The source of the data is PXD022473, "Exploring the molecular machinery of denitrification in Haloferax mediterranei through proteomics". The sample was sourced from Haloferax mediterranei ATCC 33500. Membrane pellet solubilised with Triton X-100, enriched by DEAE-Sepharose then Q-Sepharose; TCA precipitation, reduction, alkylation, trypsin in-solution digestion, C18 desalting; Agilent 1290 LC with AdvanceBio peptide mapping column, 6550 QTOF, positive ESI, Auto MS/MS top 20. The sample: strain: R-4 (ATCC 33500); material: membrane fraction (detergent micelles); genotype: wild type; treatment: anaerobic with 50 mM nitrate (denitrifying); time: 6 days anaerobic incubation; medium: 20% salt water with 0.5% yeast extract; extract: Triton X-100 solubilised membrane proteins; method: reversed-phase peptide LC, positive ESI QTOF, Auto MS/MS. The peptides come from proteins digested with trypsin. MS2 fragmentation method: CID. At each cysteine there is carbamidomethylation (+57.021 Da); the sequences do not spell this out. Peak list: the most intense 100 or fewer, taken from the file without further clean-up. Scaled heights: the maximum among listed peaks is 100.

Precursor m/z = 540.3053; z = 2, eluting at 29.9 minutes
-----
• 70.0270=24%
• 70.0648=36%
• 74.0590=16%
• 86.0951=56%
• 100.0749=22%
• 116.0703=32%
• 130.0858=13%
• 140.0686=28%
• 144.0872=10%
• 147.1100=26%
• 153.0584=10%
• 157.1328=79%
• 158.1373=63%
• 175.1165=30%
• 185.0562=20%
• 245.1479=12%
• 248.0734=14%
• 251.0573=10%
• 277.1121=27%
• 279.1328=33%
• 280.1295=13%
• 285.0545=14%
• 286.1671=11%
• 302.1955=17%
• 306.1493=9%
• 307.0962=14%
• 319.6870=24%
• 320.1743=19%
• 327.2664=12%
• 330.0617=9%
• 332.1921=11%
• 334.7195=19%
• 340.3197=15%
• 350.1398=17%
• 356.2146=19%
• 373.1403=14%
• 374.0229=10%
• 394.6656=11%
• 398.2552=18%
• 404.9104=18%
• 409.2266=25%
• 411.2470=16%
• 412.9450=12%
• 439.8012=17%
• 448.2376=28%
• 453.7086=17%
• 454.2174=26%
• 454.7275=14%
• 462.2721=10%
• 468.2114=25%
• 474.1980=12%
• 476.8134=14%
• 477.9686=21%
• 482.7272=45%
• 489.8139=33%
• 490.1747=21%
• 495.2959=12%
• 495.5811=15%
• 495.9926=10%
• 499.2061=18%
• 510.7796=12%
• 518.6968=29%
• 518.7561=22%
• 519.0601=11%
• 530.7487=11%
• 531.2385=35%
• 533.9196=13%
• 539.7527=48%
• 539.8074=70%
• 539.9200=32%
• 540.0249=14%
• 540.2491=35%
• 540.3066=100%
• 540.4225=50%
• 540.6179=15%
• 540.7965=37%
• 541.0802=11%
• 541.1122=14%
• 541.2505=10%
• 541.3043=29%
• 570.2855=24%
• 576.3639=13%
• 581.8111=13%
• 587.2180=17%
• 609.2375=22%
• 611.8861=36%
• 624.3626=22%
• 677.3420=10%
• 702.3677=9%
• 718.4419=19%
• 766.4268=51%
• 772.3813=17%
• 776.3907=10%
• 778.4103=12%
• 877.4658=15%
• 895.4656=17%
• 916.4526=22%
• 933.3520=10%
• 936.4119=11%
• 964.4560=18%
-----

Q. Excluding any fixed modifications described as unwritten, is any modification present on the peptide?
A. No, there is none to report.

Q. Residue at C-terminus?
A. Arginine (R)

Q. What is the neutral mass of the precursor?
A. (m/z − 1.00728) × 2 = 1078.596 Da.

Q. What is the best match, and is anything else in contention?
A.
1) ALEAANVHVR, 90%

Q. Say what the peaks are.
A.
157.1328,a2
86.0951,Imm-L/I
766.4268,y7
175.1165,y1
448.2376,y8^2+
570.2855,b6
624.3626,y5
895.4656,y8
411.2470,y3
877.4658,y8-H2O

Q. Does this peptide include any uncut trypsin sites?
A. No site was missed.

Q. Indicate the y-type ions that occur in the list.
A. y1, y3, y5, y7 and y8.

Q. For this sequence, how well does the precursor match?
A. Taking 540.3014 as the calculated m/z, the error equals +7.1 ppm.

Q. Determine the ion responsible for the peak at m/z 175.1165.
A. Peak m/z 175.1165 -> y1: the last residue (R), charge 1+.